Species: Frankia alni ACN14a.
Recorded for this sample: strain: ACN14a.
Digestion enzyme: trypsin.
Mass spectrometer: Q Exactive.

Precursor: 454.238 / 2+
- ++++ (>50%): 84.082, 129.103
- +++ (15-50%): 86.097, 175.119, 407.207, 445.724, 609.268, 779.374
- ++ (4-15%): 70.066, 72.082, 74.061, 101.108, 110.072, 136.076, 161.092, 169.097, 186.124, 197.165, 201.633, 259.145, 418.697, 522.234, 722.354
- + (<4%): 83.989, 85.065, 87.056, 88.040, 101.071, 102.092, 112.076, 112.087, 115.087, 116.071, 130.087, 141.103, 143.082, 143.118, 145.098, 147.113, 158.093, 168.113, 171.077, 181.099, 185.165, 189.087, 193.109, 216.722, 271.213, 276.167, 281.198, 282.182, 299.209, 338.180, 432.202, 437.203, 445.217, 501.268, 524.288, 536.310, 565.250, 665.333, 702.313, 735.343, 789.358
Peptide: KGISDMTR
Certainty: very high
Modifications: none; Formula: C36H66N12O13S; Matched intensity: 60%; Protein match: DNA polymerase I (polA, Q0RGY0); Position in protein: 149-156; Species: Frankia alni; Order taken from the database: none
Explained peaks:
| m/z | ion |
|---|---|
| 74.061 | imm T |
| 84.082 | imm K-NH3 |
| 86.097 | imm L/I |
| 88.040 | imm D |
| 101.108 | a1+ |
| 112.087 | imm R-NH3 |
| 158.093 | y1-NH3+ |
| 168.113 | b2-H2O+ |
| 169.097 | b2-NH3+ |
| 175.119 | y1+ |
| 186.124 | b2+ |
| 271.213 | a3+ |
| 276.167 | y2+ |
| 281.198 | b3-H2O+ |
| 282.182 | b3-NH3+ |
| 299.209 | b3+ |
| 407.207 | y3+ |
| 445.724 | prec-NH3++ |
| 501.268 | b5+ |
| 522.234 | y4+ |
| 609.268 | y5+ |
| 722.354 | y6+ |
| 779.374 | y7+ |